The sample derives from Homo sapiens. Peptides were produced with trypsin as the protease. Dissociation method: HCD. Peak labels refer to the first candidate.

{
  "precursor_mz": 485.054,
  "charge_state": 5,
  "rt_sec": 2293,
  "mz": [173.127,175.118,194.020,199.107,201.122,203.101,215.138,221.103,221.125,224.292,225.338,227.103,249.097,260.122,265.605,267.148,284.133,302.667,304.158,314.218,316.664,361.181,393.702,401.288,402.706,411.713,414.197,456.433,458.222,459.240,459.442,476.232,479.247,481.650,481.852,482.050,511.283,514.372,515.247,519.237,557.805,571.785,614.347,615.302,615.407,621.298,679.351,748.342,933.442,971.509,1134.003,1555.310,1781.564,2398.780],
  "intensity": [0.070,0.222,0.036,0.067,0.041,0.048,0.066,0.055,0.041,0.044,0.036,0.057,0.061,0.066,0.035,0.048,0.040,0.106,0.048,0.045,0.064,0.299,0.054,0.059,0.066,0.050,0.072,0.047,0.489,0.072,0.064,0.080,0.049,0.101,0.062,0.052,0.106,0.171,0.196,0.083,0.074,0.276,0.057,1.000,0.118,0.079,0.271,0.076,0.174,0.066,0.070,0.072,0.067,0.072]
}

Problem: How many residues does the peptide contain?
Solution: 20 amino acid residues.

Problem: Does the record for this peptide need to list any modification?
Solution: Negative.

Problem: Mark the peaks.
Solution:
  175.12 y_1
  304.16 y_2
  361.18 y_3
  458.22 y_7++
  515.25 y_8++
  571.79 y_9++
  615.30 y_10++
  679.35 y_11++
  459.24 y_19^5
  411.71 b_7++
  476.23 b_8++
  249.10 b_2-H2O
  519.24 b_4-H2O
  260.12 b_4-H2O++
  316.66 b_5-H2O++
  402.71 b_7-H2O++
  933.44 b_8-H2O
  481.65 precursor-NH3^5
  173.13 internal SL-CO
  201.12 internal SL
  459.44 y_19^5 iso1
  481.85 precursor-NH3^5 iso1
  482.05 precursor-NH3^5 iso2

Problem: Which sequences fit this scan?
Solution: EHNRLATELKSLNPRWDGER
Match confidence: confident, 99%
Lower-ranked matches: none